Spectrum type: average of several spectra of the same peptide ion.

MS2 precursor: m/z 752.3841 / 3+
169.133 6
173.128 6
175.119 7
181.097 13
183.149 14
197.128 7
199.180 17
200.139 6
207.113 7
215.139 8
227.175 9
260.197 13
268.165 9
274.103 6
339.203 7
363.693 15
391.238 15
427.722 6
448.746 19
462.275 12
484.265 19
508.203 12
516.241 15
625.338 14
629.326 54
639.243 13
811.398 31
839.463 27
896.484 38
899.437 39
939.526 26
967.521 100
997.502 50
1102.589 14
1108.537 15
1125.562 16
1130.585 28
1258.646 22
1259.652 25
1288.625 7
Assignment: ERTELPIGAYQVSGEYAMIK
Certainty: high, 98%
PTMs: none
Molecular formula: C100H159N25O32S
Calculated mass: 2254.1304 Da
Cleavages seen: 13 of 19
Source protein: Delta-aminolevulinic acid dehydratase (hemB, P0ACB2)
Location: 261-280
Peak annotations:
- 967.521: b9+
- 629.326: b5+
- 997.502: y9+
- 896.484: b8+
- 811.398: y7+
- 1130.585: b10+
- 839.463: b7+
- 939.526: a9+
- 1259.652: b11+ M+1
- 1258.646: b11+
- 448.746: b8++
- 484.265: b9++
- 1125.562: y10+
- 516.241: b4+
- 363.693: b6++
- 1108.537: y10-NH3+
- 391.238: y3+
- 625.338: y5+
- 1102.589: a10+
- 260.197: y2+
- 462.275: y4+
- 268.165: int(PIG)
- 339.203: int(PIGA)
- 1288.625: y11+
- 274.103: int(SGE)

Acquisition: The sample derives from Escherichia coli. The experiment used HCD for fragmentation.